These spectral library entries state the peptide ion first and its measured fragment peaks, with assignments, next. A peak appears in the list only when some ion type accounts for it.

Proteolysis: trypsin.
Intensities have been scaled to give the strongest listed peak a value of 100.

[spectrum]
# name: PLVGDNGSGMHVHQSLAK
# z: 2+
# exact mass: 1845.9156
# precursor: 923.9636
    {147.112, 6} y1
    {183.149, 68} a2
    {211.144, 93} b2
    {310.211, 11} b3
    {418.263, 30} y4
    {482.258, 30} b5
    {529.296, 7} y5-NH3
    {546.323, 7} y5
    {683.326, 8} y13²⁺
    {683.380, 33} y6
    {715.329, 11} b14²⁺
    {769.357, 26} y15²⁺
    {782.452, 8} y7
    {806.375, 8} b16-H2O²⁺
    {809.886, 9} y16-H2O²⁺
    {815.386, 7} b16²⁺
    {818.895, 100} y16²⁺
    {850.905, 27} b17²⁺
    {914.947, 32} p-H2O²⁺
    {915.455, 42} p-NH3²⁺
    {919.508, 23} y8
    {1065.472, 23} b11
    {1164.538, 12} b12
    {1251.624, 10} y12
    {1301.593, 11} b13
    {1365.656, 31} y13
    {1537.718, 37} y15
Confidence: 0.99